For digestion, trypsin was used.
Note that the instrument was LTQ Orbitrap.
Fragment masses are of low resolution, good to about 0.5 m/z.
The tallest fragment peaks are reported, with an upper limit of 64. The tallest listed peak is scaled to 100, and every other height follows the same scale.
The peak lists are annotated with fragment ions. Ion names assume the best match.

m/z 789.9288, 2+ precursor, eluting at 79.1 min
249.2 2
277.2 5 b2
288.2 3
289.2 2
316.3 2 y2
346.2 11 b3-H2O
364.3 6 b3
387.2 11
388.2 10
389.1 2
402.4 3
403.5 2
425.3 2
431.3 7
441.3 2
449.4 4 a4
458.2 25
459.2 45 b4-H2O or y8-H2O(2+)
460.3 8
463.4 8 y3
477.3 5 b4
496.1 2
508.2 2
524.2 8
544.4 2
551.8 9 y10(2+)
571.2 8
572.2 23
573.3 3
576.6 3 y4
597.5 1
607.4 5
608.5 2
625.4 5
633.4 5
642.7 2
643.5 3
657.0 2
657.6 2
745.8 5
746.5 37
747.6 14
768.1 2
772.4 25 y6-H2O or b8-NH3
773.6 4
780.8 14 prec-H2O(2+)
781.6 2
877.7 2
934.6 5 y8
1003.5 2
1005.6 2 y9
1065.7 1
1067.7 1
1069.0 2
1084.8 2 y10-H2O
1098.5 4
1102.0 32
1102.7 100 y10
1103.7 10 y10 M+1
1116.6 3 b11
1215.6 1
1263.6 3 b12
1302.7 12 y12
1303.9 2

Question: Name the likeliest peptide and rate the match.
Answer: FESLPAGSTLIFYK[Label:13C(6)]
Est. probability: 99%
Runners-up: -

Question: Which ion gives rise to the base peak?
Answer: The ion observed at m/z 1102.7 is y10. It represents the last 10 residues (PAGSTLIFYK), charge 1+.

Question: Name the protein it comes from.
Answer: Torsin-1A-interacting protein 2 (Tor1aip2, Q8BYU6), residues 399 to 412; it is shared, with other genes numbering 1.